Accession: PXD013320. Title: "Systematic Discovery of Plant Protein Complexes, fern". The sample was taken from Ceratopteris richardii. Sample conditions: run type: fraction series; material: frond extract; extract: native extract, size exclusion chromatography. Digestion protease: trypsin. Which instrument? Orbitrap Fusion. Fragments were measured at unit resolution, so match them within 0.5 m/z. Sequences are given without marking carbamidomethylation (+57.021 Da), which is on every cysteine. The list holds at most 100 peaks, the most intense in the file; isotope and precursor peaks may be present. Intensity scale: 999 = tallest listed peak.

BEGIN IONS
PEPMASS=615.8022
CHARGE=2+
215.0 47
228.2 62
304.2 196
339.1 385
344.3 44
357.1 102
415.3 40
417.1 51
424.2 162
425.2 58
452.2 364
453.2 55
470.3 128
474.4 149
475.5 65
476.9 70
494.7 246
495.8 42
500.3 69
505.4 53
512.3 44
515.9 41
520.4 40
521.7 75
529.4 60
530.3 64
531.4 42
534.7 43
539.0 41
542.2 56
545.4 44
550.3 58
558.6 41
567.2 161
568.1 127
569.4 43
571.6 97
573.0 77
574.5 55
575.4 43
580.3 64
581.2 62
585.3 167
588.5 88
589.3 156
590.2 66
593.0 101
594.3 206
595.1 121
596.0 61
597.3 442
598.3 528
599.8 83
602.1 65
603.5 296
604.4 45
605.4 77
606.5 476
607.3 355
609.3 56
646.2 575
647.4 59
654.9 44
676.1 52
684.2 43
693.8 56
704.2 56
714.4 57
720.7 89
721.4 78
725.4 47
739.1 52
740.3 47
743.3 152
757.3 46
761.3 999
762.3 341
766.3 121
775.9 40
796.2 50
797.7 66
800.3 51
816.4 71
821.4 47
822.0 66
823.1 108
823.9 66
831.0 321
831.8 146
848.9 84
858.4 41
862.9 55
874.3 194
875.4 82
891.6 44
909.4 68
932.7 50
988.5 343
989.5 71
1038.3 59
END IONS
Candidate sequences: {"EINLDGDGIER": "99%"}
Mods: none
Formula: C50H83N15O21
Calculated mass: 1229.5888 Da
Error: +0.9 ppm
Intensity explained: 46%
Measured neutral mass: 1229.590 Da
Order not shown by the fragments: E1-I2, G8-I9, E10-R11
Identified fragments: 304.2 (y2 +ER) | 474.4 (y4 +GI) | 589.3 (y5 +D) | 646.2 (y6 +G) | 761.3 (y7 +D) | 874.3 (y8 +L) | 988.5 (y9 +N) | 494.7 (y9 2+) | 357.1 (b3 +EIN) | 470.3 (b4 +L) | 585.3 (b5 +D) | 757.3 (b7 +GD) | 743.3 (y7-H2O) | 339.1 (b3-H2O) | 452.2 (b4-H2O) | 567.2 (b5-H2O) | 909.4 (b9-H2O) | 215.0 (a2) | 606.5 (precursor-H2O 2+) | 475.5 (y4 isotope) | 590.2 (y5 isotope) | 647.4 (y6 isotope) | 762.3 (y7 isotope) | 875.4 (y8 isotope) | 989.5 (y9 isotope)